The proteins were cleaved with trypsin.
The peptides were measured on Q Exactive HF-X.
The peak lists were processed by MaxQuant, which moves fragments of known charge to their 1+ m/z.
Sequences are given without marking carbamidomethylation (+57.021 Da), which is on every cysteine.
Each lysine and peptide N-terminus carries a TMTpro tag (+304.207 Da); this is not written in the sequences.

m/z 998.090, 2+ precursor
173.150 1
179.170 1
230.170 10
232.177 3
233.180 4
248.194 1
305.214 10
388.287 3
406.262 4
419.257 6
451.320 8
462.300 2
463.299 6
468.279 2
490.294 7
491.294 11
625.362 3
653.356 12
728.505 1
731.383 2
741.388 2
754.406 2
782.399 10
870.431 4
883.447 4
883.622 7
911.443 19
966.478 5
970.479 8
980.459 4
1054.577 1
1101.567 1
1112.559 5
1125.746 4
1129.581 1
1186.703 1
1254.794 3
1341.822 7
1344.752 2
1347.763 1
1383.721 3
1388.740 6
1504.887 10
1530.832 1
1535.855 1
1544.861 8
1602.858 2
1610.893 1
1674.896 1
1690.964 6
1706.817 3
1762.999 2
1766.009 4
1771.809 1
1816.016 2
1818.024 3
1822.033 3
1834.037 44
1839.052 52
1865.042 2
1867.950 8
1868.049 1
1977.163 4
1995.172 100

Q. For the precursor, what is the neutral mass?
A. Computed: 1994.165 Da. Method: (m/z − 1.00728) × 2.

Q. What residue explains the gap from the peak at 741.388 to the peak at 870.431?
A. The separation is 129.043, consistent with glutamate (E) at residue mass 129.043.

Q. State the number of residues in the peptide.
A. Length: 8 residues.

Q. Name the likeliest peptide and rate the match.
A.
1) WYSEELKK | 0.99

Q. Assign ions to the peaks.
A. 305.214 intact tag | 451.320 y1 | 463.299 a1 | 491.294 b1 | 741.388 b3 | 870.431 b4 | 883.622 y2 | 1112.559 b6 | 1125.746 y4 | 1254.794 y5 | 1341.822 y6 | 1504.887 y7 | 1544.861 b7 | 1995.172 parent

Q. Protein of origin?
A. Early endosome antigen 1 (EEA1, A0A9F5MV58), residues 167 to 174.

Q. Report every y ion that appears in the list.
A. y1, y2, y4, y5, y6 and y7.